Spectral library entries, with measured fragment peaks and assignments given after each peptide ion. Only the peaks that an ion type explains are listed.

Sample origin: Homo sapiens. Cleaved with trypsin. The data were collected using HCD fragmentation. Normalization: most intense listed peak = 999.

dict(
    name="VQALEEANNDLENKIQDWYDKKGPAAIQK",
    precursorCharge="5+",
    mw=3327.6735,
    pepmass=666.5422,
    mass_to_charge=[228.134,257.161,258.144,259.092,275.171,299.171,312.118,330.130,412.256,443.214,459.293,470.800,541.300,609.844,610.353,627.385,668.363,670.345,684.405,702.885,711.377,741.379,749.071,760.399,787.416,812.501,815.920,824.429,825.430,863.444,880.972,881.466,887.115,930.136,973.161,1002.042,1066.557,1084.500],
    height=[999,171,194,120,172,702,107,109,213,110,112,531,251,245,236,169,398,399,758,714,367,158,608,462,519,274,240,319,550,343,380,579,257,297,373,146,150,132],
    ann=["b2","y2-18","y2-17","int(EE)","y2","b3","int(EEA-18)","int(EEA)","b4","int(ALEE)","y4","y9^2","b5","y11^2","y6-17","y6","y17^3","b6","y7","y12^2","y18^3","b7","y19^3","y13^2","y20^3","y8","y14-17^2","y14^2","y21^3","y22^3","y15^2","y15^2+i","y23^3","y24^3","y25^3","y17^2","y18^2","b10"]
)
ID confidence: firm

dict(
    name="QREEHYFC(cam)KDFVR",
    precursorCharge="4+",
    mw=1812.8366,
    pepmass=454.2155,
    mass_to_charge=[110.071,120.081,133.043,136.076,175.119,274.187,289.135,331.655,340.659,386.220,412.710,413.679,421.256,422.192,449.719,449.963,465.204,486.245,495.725,515.261,536.283,543.253,567.774,664.381,680.311,697.309,824.406,843.398],
    height=[614,568,198,853,453,373,142,95,617,85,194,102,947,315,160,331,171,216,231,92,999,302,330,208,476,93,189,113],
    ann=["imm(H)","imm(F)","imm(C(cam))","imm(Y)","y1","y2","int(C(cam)K)","b5-18^2","b5^2","a3","y6^2","b6-17^2","y3","b6^2","parent-18^4","parent-17^4","b10^3","y7^2","b7^2","a4","y4","b4","y8^2","y5","b5","b10^2","y6","y12^2"]
)
ID confidence: firm